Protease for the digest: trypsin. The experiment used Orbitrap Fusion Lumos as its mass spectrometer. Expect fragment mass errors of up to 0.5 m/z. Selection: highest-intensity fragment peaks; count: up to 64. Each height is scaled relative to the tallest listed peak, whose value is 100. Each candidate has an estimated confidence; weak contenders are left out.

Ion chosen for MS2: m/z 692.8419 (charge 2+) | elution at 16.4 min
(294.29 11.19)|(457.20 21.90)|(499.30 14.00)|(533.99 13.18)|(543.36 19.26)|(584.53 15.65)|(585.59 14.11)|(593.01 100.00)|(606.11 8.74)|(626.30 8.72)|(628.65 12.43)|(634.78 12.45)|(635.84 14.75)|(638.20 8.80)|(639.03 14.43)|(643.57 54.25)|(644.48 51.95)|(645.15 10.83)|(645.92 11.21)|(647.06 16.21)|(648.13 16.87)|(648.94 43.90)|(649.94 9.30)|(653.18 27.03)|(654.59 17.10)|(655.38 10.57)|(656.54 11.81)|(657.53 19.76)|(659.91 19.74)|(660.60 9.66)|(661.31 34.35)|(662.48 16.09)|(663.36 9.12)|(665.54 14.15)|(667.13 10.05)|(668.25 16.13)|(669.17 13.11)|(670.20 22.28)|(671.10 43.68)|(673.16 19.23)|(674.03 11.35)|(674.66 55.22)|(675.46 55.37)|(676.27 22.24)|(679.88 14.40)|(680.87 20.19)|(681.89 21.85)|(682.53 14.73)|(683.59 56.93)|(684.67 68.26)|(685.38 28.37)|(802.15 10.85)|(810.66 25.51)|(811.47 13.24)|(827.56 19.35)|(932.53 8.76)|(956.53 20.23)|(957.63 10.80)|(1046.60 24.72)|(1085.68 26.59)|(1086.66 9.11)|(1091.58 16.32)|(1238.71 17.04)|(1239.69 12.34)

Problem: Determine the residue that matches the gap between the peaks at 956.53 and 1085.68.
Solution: The gap comes to 129.15. The residue that fits is glutamate (E), residue mass 129.04.

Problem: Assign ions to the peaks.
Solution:
294.29 → y(2)
457.20 → y(3)
543.36 → y(8) 2+
593.01 → y(9) 2+
657.53 → y(10) 2+
683.59 → p-H2O 2+
827.56 → y(6)
956.53 → y(7)
957.63 → y(7) isotope
1085.68 → y(8)
1086.66 → y(8) isotope
1091.58 → b(9)
1238.71 → b(10)
1239.69 → b(10) isotope

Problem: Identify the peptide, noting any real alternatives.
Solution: AEVEENQKYFK
Est. probability: 99%

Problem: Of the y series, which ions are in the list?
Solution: y2, y3, y6, y7, y8, y9 and y10.

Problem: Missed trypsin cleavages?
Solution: 1 (after K8).